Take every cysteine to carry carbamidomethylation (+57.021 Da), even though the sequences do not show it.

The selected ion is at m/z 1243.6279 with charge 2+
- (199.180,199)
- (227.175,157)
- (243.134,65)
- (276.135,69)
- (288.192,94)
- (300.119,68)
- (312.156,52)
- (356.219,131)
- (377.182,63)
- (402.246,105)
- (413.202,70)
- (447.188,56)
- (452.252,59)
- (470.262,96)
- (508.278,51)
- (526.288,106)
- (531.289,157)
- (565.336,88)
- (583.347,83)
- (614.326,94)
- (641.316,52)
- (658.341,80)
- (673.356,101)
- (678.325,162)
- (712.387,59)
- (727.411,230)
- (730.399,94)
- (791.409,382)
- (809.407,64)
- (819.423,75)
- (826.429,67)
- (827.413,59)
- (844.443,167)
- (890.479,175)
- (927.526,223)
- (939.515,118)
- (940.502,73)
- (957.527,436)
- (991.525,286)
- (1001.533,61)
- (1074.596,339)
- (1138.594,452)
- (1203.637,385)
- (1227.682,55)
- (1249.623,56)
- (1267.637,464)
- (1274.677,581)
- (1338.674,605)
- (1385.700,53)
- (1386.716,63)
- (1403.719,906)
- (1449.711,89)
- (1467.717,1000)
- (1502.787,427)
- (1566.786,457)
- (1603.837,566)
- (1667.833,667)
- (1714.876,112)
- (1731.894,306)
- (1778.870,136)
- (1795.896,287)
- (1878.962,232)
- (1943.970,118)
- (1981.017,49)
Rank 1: LIESTFQTVEAEFTVLM[Oxidation]ENIR (prob. 0.99)
Elemental formula: C110H176N26O37S | Cleavages seen: 15 of 20 | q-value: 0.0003 | From protein: Nucleoporin NUP159 (NUP159, P40477) | Residues: 1213-1233 | Taxon: Saccharomyces cerevisiae | Order taken from the database: S4-F6, N19-R21
Peaks accounted for: 199.180: a2 | 227.175: b2 | 243.134: IE internal | 276.135: FQ internal | 356.219: b3 | 377.182: TFQ internal | 402.246: y3 | 526.288: b5-H2O | 531.289: y4 | 614.326: y5-CH4SO | 673.356: b6-H2O | 678.325: y5 | 727.411: y6-CH4SO | 791.409: y6 | 819.423: b7 | 890.479: y7 | 927.526: y8-CH4SO | 991.525: y8 | 1001.533: b9-H2O | 1074.596: y9-CH4SO | 1138.594: y9 | 1203.637: y10-CH4SO | 1249.623: y10-H2O | 1267.637: y10 | 1274.677: y11-CH4SO | 1338.674: y11 | 1403.719: y12-CH4SO | 1449.711: y12-H2O | 1467.717: y12 | 1502.787: y13-CH4SO | 1566.786: y13 | 1603.837: y14-CH4SO | 1667.833: y14 | 1731.894: y15-CH4SO | 1778.870: y15-NH3 | 1795.896: y15 | 1878.962: y16-CH4SO

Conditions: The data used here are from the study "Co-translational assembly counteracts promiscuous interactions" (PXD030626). Sample species: Saccharomyces cerevisiae. The proteins underwent trypsin digestion. Instrument | Orbitrap Fusion Lumos. Fragment m/z values are singly charged equivalents where a charge could be assigned, and as recorded otherwise.